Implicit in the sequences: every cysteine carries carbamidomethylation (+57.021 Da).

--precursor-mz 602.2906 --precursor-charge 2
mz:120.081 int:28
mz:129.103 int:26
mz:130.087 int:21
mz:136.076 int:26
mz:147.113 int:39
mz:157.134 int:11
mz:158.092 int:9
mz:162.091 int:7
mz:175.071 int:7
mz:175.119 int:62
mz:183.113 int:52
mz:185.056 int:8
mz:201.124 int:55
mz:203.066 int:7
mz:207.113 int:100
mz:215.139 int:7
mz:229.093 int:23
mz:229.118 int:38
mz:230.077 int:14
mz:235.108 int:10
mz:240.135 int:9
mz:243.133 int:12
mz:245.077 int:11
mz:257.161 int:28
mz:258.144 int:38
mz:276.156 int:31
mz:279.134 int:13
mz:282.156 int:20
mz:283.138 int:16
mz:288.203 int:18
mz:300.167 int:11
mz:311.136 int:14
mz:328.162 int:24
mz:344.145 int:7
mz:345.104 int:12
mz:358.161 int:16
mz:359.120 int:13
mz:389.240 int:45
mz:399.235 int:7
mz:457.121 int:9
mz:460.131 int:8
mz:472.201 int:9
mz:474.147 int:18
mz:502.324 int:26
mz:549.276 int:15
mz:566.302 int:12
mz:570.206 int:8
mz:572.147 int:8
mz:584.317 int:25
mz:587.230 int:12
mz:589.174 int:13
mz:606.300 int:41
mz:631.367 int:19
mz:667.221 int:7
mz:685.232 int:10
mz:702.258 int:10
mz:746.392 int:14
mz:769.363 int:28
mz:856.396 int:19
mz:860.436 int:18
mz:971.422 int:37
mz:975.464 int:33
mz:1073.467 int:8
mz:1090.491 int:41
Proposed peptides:
1) LDDNDELLEK (0.99)
Modified residues: none; Mass error: -0.0 ppm; Matched intensity: 41%; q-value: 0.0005; Observed mass: 1202.567 Da
Explained peaks:
129.103	y1-H2O
130.087	y1-NH3
147.113	y1
201.124	a2
229.118	b2
258.144	y2-H2O
276.156	y2
344.145	b3
345.104	internal-DDN
358.161	internal-DEL
359.120	internal-NDE
389.240	y3
460.131	internal-DDND
472.201	internal-NDEL
474.147	internal-DNDE
502.324	y4
631.367	y5
685.232	b6-NH3
702.258	b6
746.392	y6
860.436	y7
975.464	y8
1073.467	y9-NH3
1090.491	y9

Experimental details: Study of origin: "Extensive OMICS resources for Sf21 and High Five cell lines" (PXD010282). The study's record names Spodoptera frugiperda and Trichoplusia ni. Experimental condition: strain: Sf21; material: cells; extract: tryptic peptides, high pH reversed-phase prefractionated; method: MaxQuant Andromeda peak list, HCD FTMS. The proteins underwent trypsin digestion. The peak lists were processed by MaxQuant, which moves fragments of known charge to their 1+ m/z.